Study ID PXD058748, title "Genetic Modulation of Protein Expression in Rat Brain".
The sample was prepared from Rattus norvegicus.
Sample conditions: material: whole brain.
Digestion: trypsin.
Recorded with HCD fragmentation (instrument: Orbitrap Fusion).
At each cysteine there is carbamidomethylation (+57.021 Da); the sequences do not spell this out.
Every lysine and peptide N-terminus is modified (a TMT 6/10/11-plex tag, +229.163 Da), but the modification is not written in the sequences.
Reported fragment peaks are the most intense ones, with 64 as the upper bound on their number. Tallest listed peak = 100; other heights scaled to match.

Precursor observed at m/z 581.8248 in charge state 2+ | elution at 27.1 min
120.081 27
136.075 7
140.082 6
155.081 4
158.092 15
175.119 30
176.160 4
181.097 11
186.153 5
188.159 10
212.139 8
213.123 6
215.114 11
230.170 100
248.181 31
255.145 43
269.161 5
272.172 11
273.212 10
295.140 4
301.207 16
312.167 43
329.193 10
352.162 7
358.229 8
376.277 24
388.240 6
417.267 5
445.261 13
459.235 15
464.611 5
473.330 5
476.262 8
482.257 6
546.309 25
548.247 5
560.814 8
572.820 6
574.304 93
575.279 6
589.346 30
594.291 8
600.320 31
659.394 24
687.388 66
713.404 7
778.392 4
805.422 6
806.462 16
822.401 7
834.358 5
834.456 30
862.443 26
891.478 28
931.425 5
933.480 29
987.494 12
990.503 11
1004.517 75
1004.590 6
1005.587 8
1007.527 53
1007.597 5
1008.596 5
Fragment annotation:
230.170  whole tag
574.304  b4
687.388  b5
255.145  y2-NH3
312.167  y3-NH3
589.346  y5
834.456  b6
175.119  y1
891.478  b7
120.081  imm(F)
862.443  y8
546.309  a4
659.394  a5
806.462  a6
301.207  b1
158.092  y1-NH3
459.235  y4-NH3
445.261  b3
272.172  y2
273.212  a1
329.193  y3
476.262  y4
358.229  b2
572.820  p-H2O^2
805.422  y7
417.267  a3
155.081  GP internal
Shortlist:
1. AGSELFGPR: 99%
Mods: only the fixed ones | Theoretical neutral mass: 1161.6345 Da | Precursor mass error: +0.5 ppm | Share of listed intensity explained: 61% | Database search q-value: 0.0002 | Measured neutral mass: 1161.635 Da | Order not shown by the fragments: none